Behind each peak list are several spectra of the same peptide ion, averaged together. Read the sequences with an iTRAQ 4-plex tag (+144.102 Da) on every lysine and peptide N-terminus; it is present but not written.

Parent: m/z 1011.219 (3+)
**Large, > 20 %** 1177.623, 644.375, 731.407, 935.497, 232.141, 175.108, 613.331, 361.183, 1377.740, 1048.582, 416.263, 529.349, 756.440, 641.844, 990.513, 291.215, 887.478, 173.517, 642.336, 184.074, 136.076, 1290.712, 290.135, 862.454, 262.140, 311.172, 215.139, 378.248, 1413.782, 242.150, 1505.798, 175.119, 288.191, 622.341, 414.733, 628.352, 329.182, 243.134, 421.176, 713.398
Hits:
1. SALIDSPLSNTGIIQSIELSNFLLEGR (very strong, 99%)
Formula: C131[13C]3H223N34[15N]O44
Calculated mass: 3030.6359 Da
Share of listed intensity explained: 56%
Backbone bonds with an ion: 14 of 26
Residues whose order the peaks leave open: A2-L3, P7-I13, S20-L24, E25-G26
Assigned peaks: 175.119 = y1 | 215.139 = int(IE-CO) | 232.141 = b1 | 242.150 = int(IQ) | 243.134 = int(IE) | 311.172 = int(IQS-H2O) | 329.182 = int(IQS) | 361.183 = y3 | 416.263 = b3 | 529.349 = b4 | 644.375 = b5 | 713.398 = b6-H2O | 731.407 = b6 | 935.497 = y8 | 1048.582 = y9 | 1177.623 = y10 | 1290.712 = y11 | 1377.740 = y12 | 1413.782 = b13 | 1505.798 = y13

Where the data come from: Organism: Plasmodium falciparum. Fragmentation | HCD.